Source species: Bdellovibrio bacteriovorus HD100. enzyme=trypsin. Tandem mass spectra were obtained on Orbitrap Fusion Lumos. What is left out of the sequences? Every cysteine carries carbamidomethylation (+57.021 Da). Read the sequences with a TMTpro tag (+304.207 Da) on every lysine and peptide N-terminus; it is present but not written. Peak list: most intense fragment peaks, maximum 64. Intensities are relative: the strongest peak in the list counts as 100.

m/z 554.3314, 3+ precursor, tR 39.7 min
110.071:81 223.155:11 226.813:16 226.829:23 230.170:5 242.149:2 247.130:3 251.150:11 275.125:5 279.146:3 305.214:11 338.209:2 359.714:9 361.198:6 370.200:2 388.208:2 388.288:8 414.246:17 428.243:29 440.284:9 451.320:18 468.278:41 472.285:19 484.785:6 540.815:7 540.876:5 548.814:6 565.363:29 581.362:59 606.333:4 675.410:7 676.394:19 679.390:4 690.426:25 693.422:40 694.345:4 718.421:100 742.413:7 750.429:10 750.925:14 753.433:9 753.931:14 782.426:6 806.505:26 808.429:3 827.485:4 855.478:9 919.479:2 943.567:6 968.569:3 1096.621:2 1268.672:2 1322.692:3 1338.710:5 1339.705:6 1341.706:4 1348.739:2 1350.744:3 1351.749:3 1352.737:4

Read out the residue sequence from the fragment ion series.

For the precursor at m/z 554.3314 in charge state 3+, the neutral mass is 1659.972 Da.

y ladder as read from the C-terminus, with water plus a proton (19.018) as the base:
y1 451.320: +432.302 = K(+304.21)
y2 565.363: +114.043 = N
y3 693.422: +128.059 = Q
y4 806.505: +113.083 = L/I
y5 943.567: +137.062 = H
Subtract the last y ion from the whole peptide (MH+): 717.41 = a gap, not read here

The b series is read from the N-terminus and starts from a proton (1.007):
b1 468.278: +467.271 = Y with the terminal +304.21
b2 581.362: +113.084 = L/I
b3 718.421: +137.059 = H
b4 855.478: +137.057 = H
b5 968.569: +113.091 = L/I
b6 1096.621: +128.052 = Q
Going from the last b ion to the whole peptide (MH+ minus water): 546.35 = a gap that may be K(+304.21) + N (this step gives no order)

Match: YIHHLQNK, calculated mass 1659.971 Da. Caveat: nothing in these steps tells L from I.

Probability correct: 99%
Assignments: [(718.421, "b3"), (110.071, "immonium H"), (581.362, "b2"), (468.278, "b1"), (693.422, "y3"), (565.363, "y2"), (428.243, "b4(2+)"), (806.505, "y4"), (690.426, "a3"), (472.285, "y5(2+)"), (676.394, "y3-NH3"), (451.320, "y1"), (251.150, "int IH"), (223.155, "int IH-CO"), (305.214, "tag ion"), (440.284, "a1"), (855.478, "b4"), (359.714, "b3(2+)"), (540.815, "y6(2+)"), (675.410, "y3-H2O"), (943.567, "y5"), (484.785, "b5(2+)"), (548.814, "b6(2+)"), (275.125, "int HH"), (827.485, "a4"), (968.569, "b5"), (247.130, "int HH-CO"), (242.149, "int LQ"), (1096.621, "b6"), (388.208, "int IHH")]